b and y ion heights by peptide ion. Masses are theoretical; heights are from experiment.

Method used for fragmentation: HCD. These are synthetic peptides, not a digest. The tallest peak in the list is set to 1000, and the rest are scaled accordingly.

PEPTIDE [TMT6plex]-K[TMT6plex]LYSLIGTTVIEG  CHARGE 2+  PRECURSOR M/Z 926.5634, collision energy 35
205.082|44 [y2]
318.166|67 [y3]
587.428|111 [b1]
588.891|1000 [b6++]
617.402|645 [b7++]
667.926|933 [b8++]
718.450|867 [b9++]
767.984|200 [b10++]
824.526|67 [b11++]
863.576|111 [b3]
889.047|44 [b12++]
950.608|156 [b4]
1063.692|311 [b5]
1176.776|244 [b6]
1233.797|156 [b7]
1334.845|89 [b8]
1435.892|89 [b9]
1534.961|22 [b10]

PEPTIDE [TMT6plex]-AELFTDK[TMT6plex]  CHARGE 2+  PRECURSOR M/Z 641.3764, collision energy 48
301.207|510 [b1]
376.276|510 [y1]
430.250|1000 [b2]
491.303|80 [y2]
543.334|300 [b3]
592.350|80 [y3]
690.402|80 [b4]
739.419|50 [y4]
791.450|20 [b5]
852.503|20 [y5]
906.477|40 [b6]
981.545|10 [y6]

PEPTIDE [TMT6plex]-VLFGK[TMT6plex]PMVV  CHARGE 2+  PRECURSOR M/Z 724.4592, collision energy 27
329.239|500 [b1]
442.323|300 [b2]
445.248|110 [y4]
502.339|540 [b5++]
550.865|20 [b6++]
589.391|180 [b3]
616.385|310 [b7++]
646.413|60 [b4]
665.920|1000 [b8++]
802.506|30 [y5]
859.527|140 [y6]
1003.670|70 [b5]
1006.596|140 [y7]
1119.680|210 [y8]

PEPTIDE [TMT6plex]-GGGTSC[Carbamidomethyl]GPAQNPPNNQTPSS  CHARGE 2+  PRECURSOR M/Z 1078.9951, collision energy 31
290.135|240 [y3]
391.182|90 [y4]
589.314|30 [b5]
749.345|90 [b6]
806.366|80 [b7]
903.419|20 [b8]
941.432|680 [y9]
974.456|100 [b9]
1055.475|60 [y10]
1102.515|310 [b10]
1216.558|1000 [b11]
1313.611|30 [b12]
1766.808|30 [b16]
1867.855|20 [b17]